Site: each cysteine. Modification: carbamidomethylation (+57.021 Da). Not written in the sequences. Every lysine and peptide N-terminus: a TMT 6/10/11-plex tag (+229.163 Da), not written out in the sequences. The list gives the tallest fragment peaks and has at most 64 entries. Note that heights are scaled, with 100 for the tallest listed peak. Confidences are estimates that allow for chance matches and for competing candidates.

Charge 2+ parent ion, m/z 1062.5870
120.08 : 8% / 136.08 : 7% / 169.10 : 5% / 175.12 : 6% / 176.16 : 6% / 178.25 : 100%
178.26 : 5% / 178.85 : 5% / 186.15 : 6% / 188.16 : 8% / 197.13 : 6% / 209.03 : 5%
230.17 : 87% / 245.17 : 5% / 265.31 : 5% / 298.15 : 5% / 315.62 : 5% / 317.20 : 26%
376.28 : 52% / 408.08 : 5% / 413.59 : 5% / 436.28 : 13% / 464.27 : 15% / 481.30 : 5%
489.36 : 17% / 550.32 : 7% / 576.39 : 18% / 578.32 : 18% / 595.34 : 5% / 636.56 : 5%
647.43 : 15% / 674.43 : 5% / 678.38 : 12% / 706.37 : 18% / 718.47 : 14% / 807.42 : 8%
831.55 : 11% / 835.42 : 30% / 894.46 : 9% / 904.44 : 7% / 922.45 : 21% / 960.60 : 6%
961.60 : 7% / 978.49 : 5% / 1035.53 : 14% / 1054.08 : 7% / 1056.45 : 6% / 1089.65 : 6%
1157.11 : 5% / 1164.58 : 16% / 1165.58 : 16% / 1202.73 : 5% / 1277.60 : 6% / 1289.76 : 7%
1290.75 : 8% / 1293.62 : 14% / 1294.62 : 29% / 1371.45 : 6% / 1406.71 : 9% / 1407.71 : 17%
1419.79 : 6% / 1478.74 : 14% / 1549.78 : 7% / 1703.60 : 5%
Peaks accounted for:
  230.17 tag ion
  376.28 y1
  835.42 b5
  317.20 b1
  922.45 b6
  576.39 y3
  578.32 b3
  706.37 b4
  489.36 y2
  1165.58 b8 iso1
  1164.58 b8
  464.27 b2
  647.43 y4
  1035.53 b7
  718.47 y5
  1293.62 b9
  436.28 a2
  678.38 a4
  831.55 y6
  1406.71 b10
  894.46 a6
  807.42 a5
  120.08 imm(F)
  1290.75 y10 iso1
  1054.08 prec-NH3 2+
  904.44 b6-H2O
  550.32 a3
  1289.76 y10
  1089.65 y8
  960.60 y7
  1202.73 y9
Rank 1: SFNQESLEELAASLK
Assignment confidence: firm, 99%
Monoisotopic mass: 2123.1516 Da; Cleavages seen: 14 of 14; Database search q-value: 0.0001; From protein: ParB-like partition protein (Dhaf_4953, B8G0K9); Residues whose order the peaks leave open: none

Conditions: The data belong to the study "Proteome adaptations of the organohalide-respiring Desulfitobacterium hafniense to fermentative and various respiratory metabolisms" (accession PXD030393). The biological material was derived from Desulfitobacterium hafniense DCB-2. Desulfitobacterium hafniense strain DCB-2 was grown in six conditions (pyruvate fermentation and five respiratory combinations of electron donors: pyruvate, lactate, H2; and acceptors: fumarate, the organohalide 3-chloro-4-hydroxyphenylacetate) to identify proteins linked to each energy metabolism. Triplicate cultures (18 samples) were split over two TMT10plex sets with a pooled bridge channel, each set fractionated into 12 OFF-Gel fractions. Recorded for this sample: strain: DCB-2; material: cells; extract: OFF-Gel peptide fraction; fraction: 01. Digestion of the proteins employed trypsin. Instrument = Orbitrap Fusion Lumos; fragmentation = HCD.